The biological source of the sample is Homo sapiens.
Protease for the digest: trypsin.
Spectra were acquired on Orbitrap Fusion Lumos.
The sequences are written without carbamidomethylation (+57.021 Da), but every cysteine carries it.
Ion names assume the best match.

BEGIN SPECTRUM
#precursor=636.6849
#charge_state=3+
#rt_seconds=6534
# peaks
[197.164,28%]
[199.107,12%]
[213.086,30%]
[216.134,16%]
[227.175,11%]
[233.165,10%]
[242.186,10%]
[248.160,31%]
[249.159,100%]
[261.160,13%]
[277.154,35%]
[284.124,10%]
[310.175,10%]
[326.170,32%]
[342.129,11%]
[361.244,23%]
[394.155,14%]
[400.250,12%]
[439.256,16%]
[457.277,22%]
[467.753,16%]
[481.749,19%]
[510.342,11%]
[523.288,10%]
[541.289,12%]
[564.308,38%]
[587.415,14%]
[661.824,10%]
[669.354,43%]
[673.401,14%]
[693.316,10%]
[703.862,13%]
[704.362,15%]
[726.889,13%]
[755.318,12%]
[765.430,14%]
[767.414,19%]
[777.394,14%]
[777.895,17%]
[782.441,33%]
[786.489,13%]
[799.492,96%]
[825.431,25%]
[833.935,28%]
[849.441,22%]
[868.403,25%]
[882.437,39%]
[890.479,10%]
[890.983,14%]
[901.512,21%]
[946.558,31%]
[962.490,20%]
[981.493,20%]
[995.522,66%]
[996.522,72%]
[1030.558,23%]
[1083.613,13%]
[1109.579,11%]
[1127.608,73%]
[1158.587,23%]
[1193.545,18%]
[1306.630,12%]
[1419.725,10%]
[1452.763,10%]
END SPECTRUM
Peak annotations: 248.160 (y2 +TK), 361.244 (y3 +L), 587.415 (y5 +LL), 799.492 (y7 +PD), 400.250 (y7(2+)), 946.558 (y8 +F), 1083.613 (y9 +H), 703.862 (y11(2+) +YC), 777.394 (y12(2+) +F), 833.935 (y13(2+) +L), 890.479 (y14(2+) +I), 242.186 (b2 +KI), 825.431 (b6), 962.490 (b7 +H), 481.749 (b7(2+)), 326.170 (internal PDL), 439.256 (internal PDLL), 704.362 (y11(2+) isotope), 777.895 (y12(2+) isotope), 890.983 (y14(2+) isotope)
Plausible peptides:
1) KILFYCHFPDLLLTK 99%
Precursor error: -2.6 ppm
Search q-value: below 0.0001
Protein: Alpha-1,3/1,6-mannosyltransferase ALG2 (ALG2, Q9H553)
Protein positions: 132-146
Observed mass: 1907.033 Da
Order not fixed by the main ion series: Y5-C6, P9-D10, T14-K15
Further peaks fit a co-eluting peptide: IYLDMLNVYK (2+), giving 277.154 (b2), 310.175 (y2), 523.288 (y4), 767.414 (y6), 882.437 (y7), 995.522 (y8), 1158.587 (y9)